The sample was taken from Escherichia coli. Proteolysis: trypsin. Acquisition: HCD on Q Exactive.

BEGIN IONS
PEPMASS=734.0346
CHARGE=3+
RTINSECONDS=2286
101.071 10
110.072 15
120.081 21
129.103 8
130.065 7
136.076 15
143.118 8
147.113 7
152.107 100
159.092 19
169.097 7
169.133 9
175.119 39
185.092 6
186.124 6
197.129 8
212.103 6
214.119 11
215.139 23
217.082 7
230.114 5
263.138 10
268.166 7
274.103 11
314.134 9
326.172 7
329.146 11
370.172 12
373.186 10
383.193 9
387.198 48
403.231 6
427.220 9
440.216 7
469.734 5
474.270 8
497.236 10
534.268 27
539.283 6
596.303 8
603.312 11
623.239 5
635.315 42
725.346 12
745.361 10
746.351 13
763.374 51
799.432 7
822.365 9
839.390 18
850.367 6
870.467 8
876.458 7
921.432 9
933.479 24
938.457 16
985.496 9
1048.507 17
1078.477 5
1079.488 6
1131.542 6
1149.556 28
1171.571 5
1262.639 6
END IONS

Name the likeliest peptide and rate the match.
VNDAK(cr)ENVLTDGIQTFPDR (99%)

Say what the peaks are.
y1 (175.119), y3 (387.198), y4 (534.268), y5 (635.315), y6 (763.374), y7 (876.458), y8 (933.479), y9 (1048.507), y10 (1149.556), y11 (1262.639), b2 (214.119), b3 (329.146), b5 (596.303), b6 (725.346), b7 (839.390), b8 (938.457), b8^2+ (469.734), y3-NH3 (370.172), y6-H2O (745.361), y6-NH3 (746.351), y6-H2O^2+ (373.186), y10-H2O (1131.542), b7-NH3 (822.365), b8-NH3 (921.432), a2 (186.124), LT-H2O internal (197.129), QT-H2O internal (212.103), LT internal (215.139), TD internal (217.082), QT internal (230.114), AK(cr) internal (268.166), TDG internal (274.103), K(cr)E internal (326.172), DAK(cr) internal (383.193), K(cr)EN internal (440.216), NDAK(cr) internal (497.236), K(cr)ENV internal (539.283), Q immonium (101.071), F immonium (120.081)

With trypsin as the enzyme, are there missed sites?
No.

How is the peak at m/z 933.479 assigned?
The ion y8 accounts for m/z 933.479: the last 8 residues (GIQTFPDR), charge 1+.